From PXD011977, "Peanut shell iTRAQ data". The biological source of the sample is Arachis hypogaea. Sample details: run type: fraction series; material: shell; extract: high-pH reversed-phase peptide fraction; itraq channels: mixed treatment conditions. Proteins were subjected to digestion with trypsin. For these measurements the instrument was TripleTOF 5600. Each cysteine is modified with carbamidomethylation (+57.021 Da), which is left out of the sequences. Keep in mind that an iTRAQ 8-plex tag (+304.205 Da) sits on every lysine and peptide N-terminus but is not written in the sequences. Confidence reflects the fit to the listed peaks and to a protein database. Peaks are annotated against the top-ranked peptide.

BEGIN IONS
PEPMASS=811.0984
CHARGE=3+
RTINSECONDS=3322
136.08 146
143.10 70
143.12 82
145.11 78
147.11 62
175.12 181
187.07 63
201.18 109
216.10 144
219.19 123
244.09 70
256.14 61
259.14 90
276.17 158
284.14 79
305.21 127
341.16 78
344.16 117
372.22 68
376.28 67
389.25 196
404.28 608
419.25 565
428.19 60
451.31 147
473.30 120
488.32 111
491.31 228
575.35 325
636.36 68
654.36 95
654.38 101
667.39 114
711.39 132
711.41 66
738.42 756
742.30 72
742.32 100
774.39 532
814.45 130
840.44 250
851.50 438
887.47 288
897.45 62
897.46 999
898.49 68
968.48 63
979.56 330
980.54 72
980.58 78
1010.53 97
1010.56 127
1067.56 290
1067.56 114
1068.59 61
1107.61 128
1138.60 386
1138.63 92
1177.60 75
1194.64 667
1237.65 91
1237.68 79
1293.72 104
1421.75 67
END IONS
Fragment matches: {"136.08": "Imm-Y", "175.12": "y1", "216.10": "int SQ", "244.09": "int GEG", "259.14": "y2-NH3", "276.17": "y2", "305.21": "intact tag", "344.16": "int SQQ", "372.22": "y3-NH3", "376.28": "a1", "389.25": "y3", "404.28": "b1", "473.30": "b2-H2O", "488.32": "y4", "491.31": "b2", "575.35": "y5", "636.36": "b3-H2O", "654.38": "b3", "711.39": "b4", "738.42": "y6", "840.44": "b5", "851.50": "y7", "897.46": "b6", "979.56": "y8", "1010.56": "b7", "1067.56": "b8", "1107.61": "y9", "1138.60": "b9", "1194.64": "y10", "1237.68": "b10", "1293.72": "y11", "1421.75": "y13"}
Top hit: VSYGEGIGAVSQQLYSVLTR
How sure: near certain, 99%
Modified residues: only the fixed ones | Chemical formula: C101[13C]7H175N28[15N]O34 | Monoisotopic mass: 2430.3061 Da | Explained intensity: 65% | Neutral mass: 2430.273 Da